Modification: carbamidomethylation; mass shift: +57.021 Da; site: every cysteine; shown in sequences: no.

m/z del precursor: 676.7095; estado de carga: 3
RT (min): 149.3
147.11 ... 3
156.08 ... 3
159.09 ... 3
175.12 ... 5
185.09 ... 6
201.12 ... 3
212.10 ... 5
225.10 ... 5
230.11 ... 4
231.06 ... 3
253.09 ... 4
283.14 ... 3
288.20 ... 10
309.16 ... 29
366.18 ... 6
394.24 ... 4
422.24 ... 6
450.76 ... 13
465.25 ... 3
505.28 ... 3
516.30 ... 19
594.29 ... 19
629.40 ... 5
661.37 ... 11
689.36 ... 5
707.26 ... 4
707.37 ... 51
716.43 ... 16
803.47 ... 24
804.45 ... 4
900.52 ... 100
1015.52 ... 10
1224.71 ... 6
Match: DHLVEIPPNLPSSLVELR, 99%
Modifications: none
Molecular formula: C91H150N24O28
Precursor mass error: +0.8 ppm
Cleavages seen: 13 of 17
Taxon: Mus musculus
What each peak is:
mz,ion
175.12,y1
288.20,y2
629.40,y5
716.43,y6
803.47,y7
900.52,y8
450.76,y8++
1224.71,y11
661.37,y12++
253.09,b2
366.18,b3
465.25,b4
594.29,b5
707.37,b6
1015.52,b9
689.36,b6-H2O
225.10,a2
185.09,PS internal
201.12,SL internal
212.10,PN internal
309.16,PPN internal
422.24,IPPN internal

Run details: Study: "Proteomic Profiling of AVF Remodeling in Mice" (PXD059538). Sample species: Mus musculus. Proteins were cut into peptides with trypsin. Spectra were acquired on Q Exactive HF.